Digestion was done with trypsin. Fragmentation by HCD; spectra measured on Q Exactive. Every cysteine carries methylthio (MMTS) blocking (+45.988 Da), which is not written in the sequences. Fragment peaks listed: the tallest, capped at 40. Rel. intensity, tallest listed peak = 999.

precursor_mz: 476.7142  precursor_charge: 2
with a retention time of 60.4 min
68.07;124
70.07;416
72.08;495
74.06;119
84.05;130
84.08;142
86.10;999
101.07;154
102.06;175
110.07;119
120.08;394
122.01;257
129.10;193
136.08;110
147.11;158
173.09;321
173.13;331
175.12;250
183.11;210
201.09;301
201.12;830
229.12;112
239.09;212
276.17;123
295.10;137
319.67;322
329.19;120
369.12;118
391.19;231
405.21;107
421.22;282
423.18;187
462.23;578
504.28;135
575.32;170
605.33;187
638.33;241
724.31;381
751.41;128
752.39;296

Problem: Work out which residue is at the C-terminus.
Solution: Arginine (R).

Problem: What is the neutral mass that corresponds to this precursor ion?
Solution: Subtract 1.00728 from the m/z and multiply the result by 2: 951.414 Da.

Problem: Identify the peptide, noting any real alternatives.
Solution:
1) EVCLASER (0.99)

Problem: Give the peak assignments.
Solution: 86.10 Imm-L/I, 201.12 a2, 462.23 y4, 72.08 Imm-V, 724.31 y6, 175.12 y1, 391.19 y3, 102.06 a1, 575.32 y5, 84.05 Imm-E-H2O, 229.12 b2
Probably co-isolated: AEFTVETR, charge 2, m/z 476.74; its peaks: 201.09 b2, 276.17 y2, 405.21 y3, 504.28 y4, 605.33 y5, 752.39 y6